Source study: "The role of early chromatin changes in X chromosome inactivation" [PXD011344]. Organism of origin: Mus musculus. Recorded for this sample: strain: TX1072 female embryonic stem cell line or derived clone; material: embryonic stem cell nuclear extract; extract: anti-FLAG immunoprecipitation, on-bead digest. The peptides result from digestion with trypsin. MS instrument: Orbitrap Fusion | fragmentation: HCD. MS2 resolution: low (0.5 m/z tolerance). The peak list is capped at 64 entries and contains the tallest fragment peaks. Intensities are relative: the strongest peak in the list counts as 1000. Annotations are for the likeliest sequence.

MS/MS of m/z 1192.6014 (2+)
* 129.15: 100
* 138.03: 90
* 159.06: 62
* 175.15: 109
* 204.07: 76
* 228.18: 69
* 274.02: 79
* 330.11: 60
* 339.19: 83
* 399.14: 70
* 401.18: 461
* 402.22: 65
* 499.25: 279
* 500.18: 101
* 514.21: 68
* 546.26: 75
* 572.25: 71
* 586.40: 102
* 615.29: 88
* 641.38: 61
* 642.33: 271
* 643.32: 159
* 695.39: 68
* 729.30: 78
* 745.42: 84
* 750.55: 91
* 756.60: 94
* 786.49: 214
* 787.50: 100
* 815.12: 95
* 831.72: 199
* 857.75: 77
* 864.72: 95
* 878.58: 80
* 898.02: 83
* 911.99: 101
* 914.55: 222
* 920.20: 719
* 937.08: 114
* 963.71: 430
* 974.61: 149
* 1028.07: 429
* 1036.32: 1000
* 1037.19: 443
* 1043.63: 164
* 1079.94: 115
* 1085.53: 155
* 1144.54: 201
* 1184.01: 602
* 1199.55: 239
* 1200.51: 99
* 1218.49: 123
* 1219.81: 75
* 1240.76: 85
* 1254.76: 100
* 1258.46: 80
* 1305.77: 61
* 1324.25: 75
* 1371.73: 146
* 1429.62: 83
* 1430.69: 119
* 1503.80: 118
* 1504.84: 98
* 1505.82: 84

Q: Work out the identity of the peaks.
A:
* 175.15 = y1
* 401.18 = y3
* 514.21 = y4
* 729.30 = y6
* 786.49 = y7
* 914.55 = y8
* 1043.63 = y9
* 1144.54 = y10
* 1371.73 = y12
* 815.12 = y14^2
* 920.20 = y16^2
* 963.71 = y17^2
* 1028.07 = y18^2
* 1085.53 = y19^2
* 330.11 = b3
* 546.26 = b5
* 643.32 = b6
* 756.60 = b7
* 615.29 = y5 or a6
* 1240.76 = b11 or y11-17
* 1184.01 = prec-18^2
* 402.22 = y3 isotope
* 787.50 = y7 isotope

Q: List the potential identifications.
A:
#1 LTDESPIQENLTEKGNTLPER: 99%

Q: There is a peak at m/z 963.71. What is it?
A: Peak at m/z 963.71, assigned y17^2: the last 17 residues (SPIQENLTEKGNTLPER), charge 2+.